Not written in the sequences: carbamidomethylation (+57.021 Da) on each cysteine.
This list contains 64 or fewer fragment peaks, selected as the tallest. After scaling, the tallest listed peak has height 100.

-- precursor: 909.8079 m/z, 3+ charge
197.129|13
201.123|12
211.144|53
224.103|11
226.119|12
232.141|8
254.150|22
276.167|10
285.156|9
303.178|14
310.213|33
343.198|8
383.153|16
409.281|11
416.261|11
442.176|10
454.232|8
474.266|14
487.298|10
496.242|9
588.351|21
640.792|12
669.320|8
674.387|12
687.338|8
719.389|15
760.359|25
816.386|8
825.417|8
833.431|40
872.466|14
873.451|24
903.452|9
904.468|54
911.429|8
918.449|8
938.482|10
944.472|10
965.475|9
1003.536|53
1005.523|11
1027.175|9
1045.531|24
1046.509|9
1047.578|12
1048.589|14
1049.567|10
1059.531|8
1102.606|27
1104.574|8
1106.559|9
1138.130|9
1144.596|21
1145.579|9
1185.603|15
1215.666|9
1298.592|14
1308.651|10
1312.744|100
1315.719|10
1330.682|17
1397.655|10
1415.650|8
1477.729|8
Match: QGVDLSSPDGTGTTVPLVVANMTAIAGR 99%
Molecular formula: C115H195N33O41S; Intensity explained: 53%; Source protein: GMP reductase (guaB1, A0ABY6I5N4); Species: Streptomyces peucetius; Measured neutral mass: 2726.402 Da; Residues whose order the peaks leave open: Q1-V3, D4-S7, P8-V15, P16-L17, G27-R28
What each peak is: 232.141 -> y_2, 303.178 -> y_3, 416.261 -> y_4, 487.298 -> y_5, 588.351 -> y_6, 719.389 -> y_7, 833.431 -> y_8, 904.468 -> y_9, 1003.536 -> y_10, 1102.606 -> y_11, 1312.744 -> y_13, 285.156 -> b_3, 687.338 -> b_7, 383.153 -> b_4-NH3, 496.242 -> b_5-NH3, 669.320 -> b_7-H2O, 1298.592 -> b_14-H2O, 1397.655 -> b_15-H2O, 197.129 -> int VP, 201.123 -> int LS, 211.144 -> int PL, 310.213 -> int VPL, 409.281 -> int VPLV

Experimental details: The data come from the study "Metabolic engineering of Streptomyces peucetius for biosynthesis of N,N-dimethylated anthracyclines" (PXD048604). The biological material was derived from Streptomyces peucetius subsp. caesius. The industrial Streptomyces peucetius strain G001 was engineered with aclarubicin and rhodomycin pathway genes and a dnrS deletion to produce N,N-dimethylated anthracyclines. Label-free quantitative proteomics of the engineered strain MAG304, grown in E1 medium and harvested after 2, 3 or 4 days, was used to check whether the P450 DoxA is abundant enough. Digestion protease: trypsin. Instrument used: Q Exactive HF. Fragmentation used: HCD.